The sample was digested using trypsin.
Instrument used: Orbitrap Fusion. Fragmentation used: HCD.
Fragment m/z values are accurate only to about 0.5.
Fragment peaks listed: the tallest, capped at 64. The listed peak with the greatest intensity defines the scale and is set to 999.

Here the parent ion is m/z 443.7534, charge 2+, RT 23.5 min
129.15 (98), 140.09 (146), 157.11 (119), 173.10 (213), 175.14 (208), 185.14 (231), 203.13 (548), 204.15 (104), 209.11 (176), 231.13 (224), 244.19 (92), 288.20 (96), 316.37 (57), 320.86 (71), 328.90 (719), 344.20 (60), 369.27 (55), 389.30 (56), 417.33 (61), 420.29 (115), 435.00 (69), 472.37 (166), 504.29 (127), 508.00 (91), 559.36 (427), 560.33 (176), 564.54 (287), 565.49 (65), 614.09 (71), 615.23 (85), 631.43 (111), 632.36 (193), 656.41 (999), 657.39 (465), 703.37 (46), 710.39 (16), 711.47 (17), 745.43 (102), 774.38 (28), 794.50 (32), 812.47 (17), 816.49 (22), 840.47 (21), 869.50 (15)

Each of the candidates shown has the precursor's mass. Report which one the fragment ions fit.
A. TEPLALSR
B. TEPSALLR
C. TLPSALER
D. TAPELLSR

Candidate B. Looking at matched b and y ions, we get 5 for A, 7 for B, 4 for C and 3 for D.

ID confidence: 99%
Fragment matches: [(157.11, "y1-H2O+"), (175.14, "y1+"), (203.13, "a2+"), (231.13, "b2+"), (288.20, "y2+"), (328.90, "y6++"), (435.00, "precursor-H2O++"), (472.37, "y4+"), (559.36, "y5+"), (560.33, "y5+ M+1"), (656.41, "y6+"), (657.39, "y6+ M+1")]